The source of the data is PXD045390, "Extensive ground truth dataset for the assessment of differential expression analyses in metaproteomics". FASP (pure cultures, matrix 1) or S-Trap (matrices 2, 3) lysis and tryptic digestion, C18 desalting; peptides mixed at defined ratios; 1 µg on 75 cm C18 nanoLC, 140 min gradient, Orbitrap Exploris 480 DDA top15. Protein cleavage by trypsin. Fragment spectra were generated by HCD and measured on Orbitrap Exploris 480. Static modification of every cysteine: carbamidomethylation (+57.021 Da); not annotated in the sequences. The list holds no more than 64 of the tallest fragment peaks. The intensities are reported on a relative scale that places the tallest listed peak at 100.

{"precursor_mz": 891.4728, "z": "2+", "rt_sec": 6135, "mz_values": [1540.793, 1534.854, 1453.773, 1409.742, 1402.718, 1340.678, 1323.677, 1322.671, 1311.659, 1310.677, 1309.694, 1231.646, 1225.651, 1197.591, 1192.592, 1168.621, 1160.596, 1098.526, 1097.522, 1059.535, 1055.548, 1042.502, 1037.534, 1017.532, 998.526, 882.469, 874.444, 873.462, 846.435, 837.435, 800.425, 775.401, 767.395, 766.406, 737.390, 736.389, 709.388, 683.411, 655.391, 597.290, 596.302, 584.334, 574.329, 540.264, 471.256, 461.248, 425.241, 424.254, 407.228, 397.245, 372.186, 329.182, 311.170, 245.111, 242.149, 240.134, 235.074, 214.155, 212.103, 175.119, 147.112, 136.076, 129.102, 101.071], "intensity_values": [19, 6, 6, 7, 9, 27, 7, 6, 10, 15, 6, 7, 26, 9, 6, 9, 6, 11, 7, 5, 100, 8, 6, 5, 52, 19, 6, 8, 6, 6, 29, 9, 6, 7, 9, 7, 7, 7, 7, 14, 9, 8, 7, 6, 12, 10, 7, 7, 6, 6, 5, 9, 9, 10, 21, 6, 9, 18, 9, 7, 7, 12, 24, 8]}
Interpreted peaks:
| m/z | ion |
|---|---|
| 175.119 | y1 +R |
| 461.248 | y5 |
| 574.329 | y6 +L |
| 800.425 | y8 +PE |
| 998.526 | y10 +PT |
| 1055.548 | y11 +G |
| 1168.621 | y12 +L |
| 1225.651 | y13 +G |
| 1340.678 | y14 +D |
| 1453.773 | y15 +I |
| 1540.793 | y16 +S |
| 242.149 | b2 +QL |
| 329.182 | b3 +S |
| 1037.534 | y11-H2O |
| 1322.671 | y14-H2O |
| 311.170 | b3-H2O |
| 424.254 | b4-H2O |
| 425.241 | b4-NH3 |
| 540.264 | b5-NH3 |
| 596.302 | b6-H2O |
| 597.290 | b6-NH3 |
| 709.388 | b7-H2O |
| 766.406 | b8-H2O |
| 767.395 | b8-NH3 |
| 101.071 | a1 |
| 214.155 | a2 |
| 882.469 | parent-H2O++ |
| 1323.677 | y14-H2O isotope |
Suggested sequence: QLSIDGLGPTPELGTAGR - 0.99
Modifications: none | Elemental formula: C76H128N22O27 | Theoretical neutral mass: 1780.9319 Da | Matched intensity: 61% | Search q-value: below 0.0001